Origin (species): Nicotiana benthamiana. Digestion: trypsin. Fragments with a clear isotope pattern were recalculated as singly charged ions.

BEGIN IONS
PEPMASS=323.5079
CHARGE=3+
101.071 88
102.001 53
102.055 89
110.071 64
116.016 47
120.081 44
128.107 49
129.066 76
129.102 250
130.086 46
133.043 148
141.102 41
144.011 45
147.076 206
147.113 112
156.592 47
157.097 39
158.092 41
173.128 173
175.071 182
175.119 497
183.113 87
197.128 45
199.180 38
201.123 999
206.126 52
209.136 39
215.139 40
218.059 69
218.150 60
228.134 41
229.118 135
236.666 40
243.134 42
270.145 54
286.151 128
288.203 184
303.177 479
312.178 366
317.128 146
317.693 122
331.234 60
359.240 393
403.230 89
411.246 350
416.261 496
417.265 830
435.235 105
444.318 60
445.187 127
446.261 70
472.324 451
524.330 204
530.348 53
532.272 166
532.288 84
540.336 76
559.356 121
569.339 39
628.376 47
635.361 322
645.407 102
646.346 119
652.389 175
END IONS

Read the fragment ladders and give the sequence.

The precursor appears at m/z 323.5079 with charge 3+; its neutral mass is 967.502 Da.

The y-ion series, read from the C-terminus, with a start of 19.018 (water plus a proton):
y1 175.119: +156.101 = R
y2 312.178: +137.059 = H
y3 411.246: +99.068 = V
y4 524.330: +113.084 = L/I
y5 652.389: +128.059 = Q
Beyond the last y ion, up to the whole peptide (MH+): 316.12 = possibly C(+57.02) + R

b series, read from the N-terminus, beginning at a proton (1.007):
b2 218.059: +217.052 = possibly C(+57.02) + G
b3 317.128: +99.069 = V
b4 445.187: +128.059 = Q

Sequence with mass gaps: <217.052>VQLVHR. Any L could be I.

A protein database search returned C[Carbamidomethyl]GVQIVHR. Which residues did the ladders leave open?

C[Carbamidomethyl]G accounts for the 217.052 gap (calc. 217.052).
Total: 967.502 Da calculated, 967.502 Da from the precursor.

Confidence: very strong
Fragment assignments: 175.119 = y1, 312.178 = y2, 411.246 = y3, 635.361 = y5-NH3, 524.330 = y4, 652.389 = y5, 133.043 = a1, 317.128 = b3, 445.187 = b4, 101.071 = immonium Q, 218.059 = b2, 110.071 = immonium H, 206.126 = y3(2+), 156.592 = y2(2+), 158.092 = y1-NH3